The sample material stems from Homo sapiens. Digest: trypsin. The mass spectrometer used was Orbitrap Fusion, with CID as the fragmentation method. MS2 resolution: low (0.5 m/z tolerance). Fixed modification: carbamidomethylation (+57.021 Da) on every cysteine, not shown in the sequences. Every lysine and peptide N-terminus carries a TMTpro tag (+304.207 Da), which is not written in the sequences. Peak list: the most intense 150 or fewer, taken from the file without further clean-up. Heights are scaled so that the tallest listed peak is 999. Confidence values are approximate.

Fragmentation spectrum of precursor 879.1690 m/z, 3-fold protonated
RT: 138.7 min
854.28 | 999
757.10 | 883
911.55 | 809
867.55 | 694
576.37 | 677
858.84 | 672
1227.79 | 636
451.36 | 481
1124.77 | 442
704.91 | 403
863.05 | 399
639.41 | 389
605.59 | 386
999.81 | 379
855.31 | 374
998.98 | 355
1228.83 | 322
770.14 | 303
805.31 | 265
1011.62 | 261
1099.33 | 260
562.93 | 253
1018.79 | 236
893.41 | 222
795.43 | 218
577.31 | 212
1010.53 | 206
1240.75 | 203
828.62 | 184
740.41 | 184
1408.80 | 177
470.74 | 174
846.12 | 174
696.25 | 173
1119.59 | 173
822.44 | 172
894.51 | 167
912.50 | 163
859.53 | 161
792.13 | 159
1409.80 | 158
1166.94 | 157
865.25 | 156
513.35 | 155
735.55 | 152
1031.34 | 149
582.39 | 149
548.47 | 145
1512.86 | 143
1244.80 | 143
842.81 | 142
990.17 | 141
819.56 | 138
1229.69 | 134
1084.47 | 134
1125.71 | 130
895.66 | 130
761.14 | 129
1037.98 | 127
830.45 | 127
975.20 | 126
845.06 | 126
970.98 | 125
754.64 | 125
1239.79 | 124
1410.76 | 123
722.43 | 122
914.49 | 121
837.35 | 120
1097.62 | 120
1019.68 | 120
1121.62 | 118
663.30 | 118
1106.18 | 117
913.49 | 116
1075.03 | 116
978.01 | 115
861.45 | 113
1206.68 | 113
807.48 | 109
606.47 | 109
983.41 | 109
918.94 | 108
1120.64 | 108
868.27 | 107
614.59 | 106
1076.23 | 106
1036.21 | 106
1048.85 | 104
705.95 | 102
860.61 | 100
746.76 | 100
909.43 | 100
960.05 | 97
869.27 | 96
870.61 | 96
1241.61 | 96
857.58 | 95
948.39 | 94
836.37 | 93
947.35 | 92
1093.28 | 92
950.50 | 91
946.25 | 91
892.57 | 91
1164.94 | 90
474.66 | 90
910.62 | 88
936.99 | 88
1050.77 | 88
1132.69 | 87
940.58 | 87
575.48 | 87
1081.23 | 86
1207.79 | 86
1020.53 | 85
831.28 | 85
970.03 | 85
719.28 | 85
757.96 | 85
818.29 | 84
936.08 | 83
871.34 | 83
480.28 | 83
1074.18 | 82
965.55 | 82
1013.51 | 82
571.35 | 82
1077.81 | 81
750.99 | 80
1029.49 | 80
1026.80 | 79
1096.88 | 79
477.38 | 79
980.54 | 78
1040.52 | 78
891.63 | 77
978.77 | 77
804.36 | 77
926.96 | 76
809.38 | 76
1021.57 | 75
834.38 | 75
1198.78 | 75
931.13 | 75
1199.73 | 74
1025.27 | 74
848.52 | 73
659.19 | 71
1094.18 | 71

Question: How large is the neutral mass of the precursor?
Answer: 2634.485 Da. Working: subtract the proton mass 1.00728 from the m/z, then multiply by 3.

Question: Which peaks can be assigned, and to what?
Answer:
y1+ 451.36
y2+ 582.39
y3+ 639.41
y4+ 740.41
y6+ 911.55
y7+ 1010.53
y8+ 1097.62
y9+ 1198.78
y11+ 1408.80
y11++ 704.91
y14++ 848.52
b2+ 477.38
b3+ 576.37
b7+ 940.58
b10+ 1227.79
b10++ 614.59
b13++ 770.14
b15++ 863.05
b16++ 891.63
b18++ 998.98
b20++ 1093.28
y4-H2O+ 722.43
b10-H2O++ 605.59
b3+ isotope 577.31
y6+ isotope 912.50
b10+ isotope 1228.83
y11+ isotope 1409.80

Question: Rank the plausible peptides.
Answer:
1) TAVPPGLSSLPLTSVGNTGMK (99%)

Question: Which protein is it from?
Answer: Putative EP400-like protein (EP400P1, Q6ZTU2), residues 314 to 334; number of other genes with the same peptide: 1.

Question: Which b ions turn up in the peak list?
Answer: b2, b3, b7, b10, b13, b15, b16, b18 and b20.

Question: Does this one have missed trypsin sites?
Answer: The peptide contains none.